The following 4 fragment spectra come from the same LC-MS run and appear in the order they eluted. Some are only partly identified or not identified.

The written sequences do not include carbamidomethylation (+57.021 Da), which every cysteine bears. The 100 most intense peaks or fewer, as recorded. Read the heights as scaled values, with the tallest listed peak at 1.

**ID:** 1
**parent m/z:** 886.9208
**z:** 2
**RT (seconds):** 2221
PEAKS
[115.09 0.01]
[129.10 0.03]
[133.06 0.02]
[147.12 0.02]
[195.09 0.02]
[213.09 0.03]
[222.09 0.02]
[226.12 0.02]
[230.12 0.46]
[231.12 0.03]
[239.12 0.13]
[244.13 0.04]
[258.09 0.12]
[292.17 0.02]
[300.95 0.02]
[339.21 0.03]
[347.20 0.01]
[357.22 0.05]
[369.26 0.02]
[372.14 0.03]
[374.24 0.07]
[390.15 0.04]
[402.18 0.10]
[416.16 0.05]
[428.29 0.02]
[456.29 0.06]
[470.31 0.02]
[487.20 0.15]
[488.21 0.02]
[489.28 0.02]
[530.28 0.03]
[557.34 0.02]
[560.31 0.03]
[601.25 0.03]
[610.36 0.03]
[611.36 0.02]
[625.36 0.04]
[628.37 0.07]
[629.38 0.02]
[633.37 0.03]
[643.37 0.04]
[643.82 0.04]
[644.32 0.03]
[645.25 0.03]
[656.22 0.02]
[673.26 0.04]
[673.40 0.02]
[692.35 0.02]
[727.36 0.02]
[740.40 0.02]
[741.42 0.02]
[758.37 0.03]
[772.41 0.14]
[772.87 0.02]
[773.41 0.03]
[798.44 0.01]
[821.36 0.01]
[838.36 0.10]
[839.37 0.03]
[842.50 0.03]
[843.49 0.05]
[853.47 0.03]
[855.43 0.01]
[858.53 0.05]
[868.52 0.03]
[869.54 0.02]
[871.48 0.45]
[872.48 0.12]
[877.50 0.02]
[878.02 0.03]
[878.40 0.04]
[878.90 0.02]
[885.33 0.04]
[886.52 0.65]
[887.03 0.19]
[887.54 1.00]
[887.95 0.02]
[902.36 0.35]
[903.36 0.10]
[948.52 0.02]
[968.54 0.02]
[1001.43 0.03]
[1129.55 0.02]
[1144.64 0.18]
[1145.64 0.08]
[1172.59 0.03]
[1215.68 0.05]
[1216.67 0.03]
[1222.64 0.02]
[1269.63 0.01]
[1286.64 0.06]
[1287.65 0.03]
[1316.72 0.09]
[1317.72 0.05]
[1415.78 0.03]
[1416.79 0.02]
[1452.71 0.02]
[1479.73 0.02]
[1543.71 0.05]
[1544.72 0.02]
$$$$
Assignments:
  133.06 y1 +N
  230.12 y2 +P
  390.15 y3 +C
  487.20 y4 +P
  601.25 y5 +N
  902.36 y8 +PGM[Oxidation]
  1001.43 y9 +V
  239.12 b2 +TH
  402.18 b3 +Y
  530.28 b4 +K
  643.37 b5 +L
  772.41 b6 +E
  871.48 b7 +V
  968.54 b8 +P
  1172.59 b10 +GM[Oxidation]
  1286.64 b11 +N
  643.82 b11++
  692.35 b12++ +P
  1543.71 b13 +C
  213.09 y2-NH3
  372.14 y3-H2O
  838.36 y8-CH4SO
  625.36 b5-H2O
  853.47 b7-H2O
  1222.64 b11-CH4SO
  843.49 a7
  878.40 precursor-NH3++
  258.09 int. PC
  292.17 int. YK
  416.16 int. PGM[Oxidation]N
  470.31 int. KLEV
  231.12 y2 iso1
  488.21 y4 iso1
  644.32 b11++ iso1
  773.41 b6 iso1
  839.37 y8-CH4SO iso1
  872.48 b7 iso1
  878.90 precursor-NH3++ iso1
  903.36 y8 iso1
  1287.65 b11 iso1
  1544.72 b13 iso1
Suggested sequence: THYKLEVPGM[Oxidation]NPCPN
Match probability: 0.95
Lower-ranked matches: THYKLEVP[Oxidation]GMNPCPN 0.05
The fragments leave the site open.
Monoisotopic mass: 1771.8022 Da
Error: +14.0 ppm
Cleavages seen: 12 of 14

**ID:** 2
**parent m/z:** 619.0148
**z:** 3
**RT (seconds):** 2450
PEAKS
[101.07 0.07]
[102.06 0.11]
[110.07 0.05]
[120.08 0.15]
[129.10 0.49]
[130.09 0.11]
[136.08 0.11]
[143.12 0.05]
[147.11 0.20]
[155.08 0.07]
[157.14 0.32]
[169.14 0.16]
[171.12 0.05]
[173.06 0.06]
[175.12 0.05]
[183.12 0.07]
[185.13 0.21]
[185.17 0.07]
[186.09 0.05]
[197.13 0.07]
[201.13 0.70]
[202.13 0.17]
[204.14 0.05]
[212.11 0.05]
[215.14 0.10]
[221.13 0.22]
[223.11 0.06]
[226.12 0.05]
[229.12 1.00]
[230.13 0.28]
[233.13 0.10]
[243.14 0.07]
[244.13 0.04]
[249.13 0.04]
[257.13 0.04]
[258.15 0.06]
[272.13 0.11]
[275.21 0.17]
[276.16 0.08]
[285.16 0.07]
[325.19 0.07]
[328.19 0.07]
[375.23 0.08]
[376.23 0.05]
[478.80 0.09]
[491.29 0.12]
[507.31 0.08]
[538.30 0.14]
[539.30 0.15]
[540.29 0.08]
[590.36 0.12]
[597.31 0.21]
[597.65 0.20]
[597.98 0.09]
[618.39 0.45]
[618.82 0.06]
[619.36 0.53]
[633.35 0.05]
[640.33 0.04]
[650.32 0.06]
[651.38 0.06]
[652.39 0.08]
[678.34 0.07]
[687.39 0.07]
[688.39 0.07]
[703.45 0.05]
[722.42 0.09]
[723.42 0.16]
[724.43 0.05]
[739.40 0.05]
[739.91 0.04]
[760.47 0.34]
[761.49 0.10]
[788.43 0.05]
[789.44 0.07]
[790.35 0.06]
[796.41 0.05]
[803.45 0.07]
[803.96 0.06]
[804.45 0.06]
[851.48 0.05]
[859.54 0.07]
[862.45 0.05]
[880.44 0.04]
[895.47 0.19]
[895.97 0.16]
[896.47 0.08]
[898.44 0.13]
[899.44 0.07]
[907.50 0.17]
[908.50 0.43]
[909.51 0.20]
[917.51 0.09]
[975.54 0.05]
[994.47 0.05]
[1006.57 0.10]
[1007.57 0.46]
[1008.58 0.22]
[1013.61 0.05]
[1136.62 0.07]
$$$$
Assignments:
  147.11 y1 +K
  275.21 y2 +K
  491.29 y4 +TD
  590.36 y5 +V
  703.45 y6 +L
  760.47 y7 +G
  859.54 y8 +V
  478.80 y9++ +P
  1013.61 y10 +G
  507.31 y10++
  739.40 y14++
  803.45 y15++ +K
  249.13 b2 +TF
  898.44 b8
  129.10 y1-H2O
  130.09 y1-NH3
  880.44 b8-H2O
  221.13 a2
  102.06 imm E
  120.08 imm F
  136.08 imm Y
  739.91 y14++ iso1
  803.96 y15++ iso1
  899.44 b8 iso1
Suggested sequence: TFKYTAEGPVGLVTDKK picked at isotope +1
Match probability: 0.99
Lower-ranked matches: none
Monoisotopic mass: 1852.9935 Da
Cleavages seen: 11 of 16

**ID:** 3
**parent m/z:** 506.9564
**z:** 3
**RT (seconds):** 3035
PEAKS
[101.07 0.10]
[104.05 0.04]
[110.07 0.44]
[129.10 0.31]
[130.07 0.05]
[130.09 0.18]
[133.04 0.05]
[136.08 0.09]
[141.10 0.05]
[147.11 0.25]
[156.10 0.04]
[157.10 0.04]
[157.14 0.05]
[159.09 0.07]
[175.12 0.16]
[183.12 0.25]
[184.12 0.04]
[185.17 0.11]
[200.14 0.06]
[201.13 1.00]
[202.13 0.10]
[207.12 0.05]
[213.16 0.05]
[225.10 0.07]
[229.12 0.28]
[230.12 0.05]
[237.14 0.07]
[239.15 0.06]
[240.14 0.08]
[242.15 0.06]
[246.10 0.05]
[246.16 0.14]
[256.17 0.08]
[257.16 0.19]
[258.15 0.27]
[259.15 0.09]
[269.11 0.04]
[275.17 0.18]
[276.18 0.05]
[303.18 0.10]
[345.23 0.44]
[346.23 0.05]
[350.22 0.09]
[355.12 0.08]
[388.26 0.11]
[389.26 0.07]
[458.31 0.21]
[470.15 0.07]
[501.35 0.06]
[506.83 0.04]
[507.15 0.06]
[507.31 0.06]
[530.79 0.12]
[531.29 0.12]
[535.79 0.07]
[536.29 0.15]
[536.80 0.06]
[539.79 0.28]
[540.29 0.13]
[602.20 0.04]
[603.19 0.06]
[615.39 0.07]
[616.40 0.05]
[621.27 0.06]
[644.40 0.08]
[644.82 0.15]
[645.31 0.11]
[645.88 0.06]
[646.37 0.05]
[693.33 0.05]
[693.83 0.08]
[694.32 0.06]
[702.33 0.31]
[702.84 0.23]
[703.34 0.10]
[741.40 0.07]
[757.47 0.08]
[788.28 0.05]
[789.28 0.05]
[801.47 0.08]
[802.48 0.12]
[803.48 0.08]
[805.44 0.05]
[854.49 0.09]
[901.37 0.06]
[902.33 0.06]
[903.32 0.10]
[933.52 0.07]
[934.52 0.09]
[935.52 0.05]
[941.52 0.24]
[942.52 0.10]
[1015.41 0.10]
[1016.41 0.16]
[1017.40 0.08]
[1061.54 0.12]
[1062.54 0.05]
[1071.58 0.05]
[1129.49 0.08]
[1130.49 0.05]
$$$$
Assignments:
  175.12 y1 +R
  246.16 y2 +A
  345.23 y3 +V
  458.31 y4 +I
  741.40 y7 +N[Ammonia-loss]GE
  854.49 y8 +I
  941.52 y9 +S
  539.79 y10++ +H
  229.12 b2 +DL
  1061.54 b10
  530.79 y10-H2O++
  201.13 a2
  350.22 int. LVH
  110.07 imm H
  202.13 a2 iso1
  230.12 b2 iso1
  346.23 y3 iso1
  531.29 y10-H2O++ iso1
  540.29 y10++ iso1
  942.52 y9 iso1
  1062.54 b10 iso1
Suggested sequence: DLLVHSIN[Ammonia-loss]GEIVAR
Match probability: 0.70
Lower-ranked matches: other 0.30

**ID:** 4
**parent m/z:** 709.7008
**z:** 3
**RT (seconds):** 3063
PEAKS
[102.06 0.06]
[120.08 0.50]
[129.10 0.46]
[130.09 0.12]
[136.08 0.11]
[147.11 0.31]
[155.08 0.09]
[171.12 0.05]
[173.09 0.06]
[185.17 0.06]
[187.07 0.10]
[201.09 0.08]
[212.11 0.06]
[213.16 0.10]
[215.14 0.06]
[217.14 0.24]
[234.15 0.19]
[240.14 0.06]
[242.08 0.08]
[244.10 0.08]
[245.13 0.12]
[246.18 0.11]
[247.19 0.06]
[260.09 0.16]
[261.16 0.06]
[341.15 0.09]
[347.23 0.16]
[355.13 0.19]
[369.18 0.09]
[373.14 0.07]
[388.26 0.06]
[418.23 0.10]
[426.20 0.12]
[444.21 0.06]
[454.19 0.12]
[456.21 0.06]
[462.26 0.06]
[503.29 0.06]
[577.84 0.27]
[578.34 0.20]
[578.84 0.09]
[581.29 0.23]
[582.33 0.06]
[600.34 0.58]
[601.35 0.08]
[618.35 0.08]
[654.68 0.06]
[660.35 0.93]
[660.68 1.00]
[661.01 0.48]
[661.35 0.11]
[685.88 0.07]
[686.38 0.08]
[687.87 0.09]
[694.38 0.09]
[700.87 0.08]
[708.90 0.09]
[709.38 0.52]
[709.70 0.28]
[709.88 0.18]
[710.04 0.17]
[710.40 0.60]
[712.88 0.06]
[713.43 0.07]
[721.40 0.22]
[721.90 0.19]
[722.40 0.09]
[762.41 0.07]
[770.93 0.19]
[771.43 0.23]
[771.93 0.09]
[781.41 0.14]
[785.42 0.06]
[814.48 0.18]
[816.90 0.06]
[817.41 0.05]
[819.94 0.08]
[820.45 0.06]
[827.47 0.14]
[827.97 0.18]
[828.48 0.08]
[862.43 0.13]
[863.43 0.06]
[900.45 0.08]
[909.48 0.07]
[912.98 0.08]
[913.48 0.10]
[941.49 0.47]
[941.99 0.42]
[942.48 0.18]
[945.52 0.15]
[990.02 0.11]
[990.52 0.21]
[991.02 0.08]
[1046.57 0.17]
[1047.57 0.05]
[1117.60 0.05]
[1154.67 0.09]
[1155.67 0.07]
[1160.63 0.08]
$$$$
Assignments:
  147.11 y1 +K
  234.15 y2 +S
  347.23 y3 +L
  462.26 y4 +D
  618.35 y6 +GV
  862.43 y8 +ED
  990.52 y9 +K
  1160.63 y11 +GL
  712.88 y13++ +TY
  819.94 y15++ +TL
  912.98 y17++ +GE
  941.49 y18++ +G
  990.02 y19++ +P
  660.35 y19+++
  245.13 b2 +FP
  129.10 y1-H2O
  130.09 y1-NH3
  600.34 y6-H2O
  217.14 a2
  212.11 int. PGG
  244.10 int. GGE
  341.15 int. PGGE
  102.06 imm E
  120.08 imm F
  136.08 imm Y
  601.35 y6-H2O iso1
  660.68 y19+++ iso1
  661.01 y19+++ iso2
  661.35 y19+++ iso3
  820.45 y15++ iso1
  863.43 y8 iso1
  913.48 y17++ iso1
  941.99 y18++ iso1
  942.48 y18++ iso2
Suggested sequence: FPGGETLTYGLKEDGVDLSK picked at isotope +1
Match probability: 0.99
Lower-ranked matches: none
Monoisotopic mass: 2125.0579 Da
Cleavages seen: 13 of 19

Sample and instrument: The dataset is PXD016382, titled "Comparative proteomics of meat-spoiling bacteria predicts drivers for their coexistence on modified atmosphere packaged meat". Sample details: material: bacterial cells; medium: meat simulation medium; time: exponential growth phase. Proteins were digested with trypsin. Instrument: Q Exactive HF-X, HCD.